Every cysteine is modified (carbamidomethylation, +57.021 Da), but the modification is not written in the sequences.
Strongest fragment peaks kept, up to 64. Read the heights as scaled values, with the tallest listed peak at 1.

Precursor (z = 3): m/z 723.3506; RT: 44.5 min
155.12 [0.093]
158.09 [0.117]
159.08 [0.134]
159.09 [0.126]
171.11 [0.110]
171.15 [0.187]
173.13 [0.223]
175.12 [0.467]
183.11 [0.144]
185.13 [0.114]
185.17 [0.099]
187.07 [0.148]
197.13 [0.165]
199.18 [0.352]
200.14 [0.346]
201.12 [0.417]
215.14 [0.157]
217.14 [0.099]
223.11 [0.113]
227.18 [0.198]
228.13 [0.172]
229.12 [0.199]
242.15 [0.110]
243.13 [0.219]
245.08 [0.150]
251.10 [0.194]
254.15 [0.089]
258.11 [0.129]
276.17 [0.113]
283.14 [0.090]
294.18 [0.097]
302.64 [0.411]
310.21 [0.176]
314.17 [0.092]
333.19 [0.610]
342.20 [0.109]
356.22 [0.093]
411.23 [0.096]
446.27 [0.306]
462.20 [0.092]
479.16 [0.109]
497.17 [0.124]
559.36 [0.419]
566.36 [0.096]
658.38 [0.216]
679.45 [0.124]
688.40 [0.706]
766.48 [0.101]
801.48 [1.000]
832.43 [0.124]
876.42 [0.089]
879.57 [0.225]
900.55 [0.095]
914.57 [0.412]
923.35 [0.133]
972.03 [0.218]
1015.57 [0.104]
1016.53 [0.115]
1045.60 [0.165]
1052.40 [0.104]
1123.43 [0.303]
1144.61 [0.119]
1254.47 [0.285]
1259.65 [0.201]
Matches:
* KAM[Oxidation]DGMGTDEAMIIEILGTR (confidence 0.70)
* KAMDGM[Oxidation]GTDEAMIIEILGTR (confidence 0.25)
Protein match: Annexin (EmuJ_000041200, A0A087VWP5)
Residues: 33-52
Taxon: Echinococcus multilocularis
Measured neutral mass: 2167.030 Da
Labelled peaks (best match):
mz,ion
801.48,y(7)
688.40,y(6)
333.19,y(3)
175.12,y(1)
559.36,y(5)
914.57,y(8)
199.18,int(II-CO)
200.14,b(2)
446.27,y(4)
1123.43,b(11)
1254.47,b(12)
243.13,int(IE)
227.18,int(II)
1045.60,y(9)
215.14,int(IE-CO)
245.08,int(DE)
183.11,b(2)-NH3
159.08,int(GT)
923.35,b(9)
158.09,y(1)-NH3
276.17,y(2)
171.11,int(LG)
1052.40,b(10)
356.22,int(IIE)
462.20,b(4)

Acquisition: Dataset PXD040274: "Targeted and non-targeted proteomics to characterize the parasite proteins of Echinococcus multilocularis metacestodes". The sample material stems from Echinococcus multilocularis. Digestion enzyme: trypsin. The peptide ions were fragmented by HCD.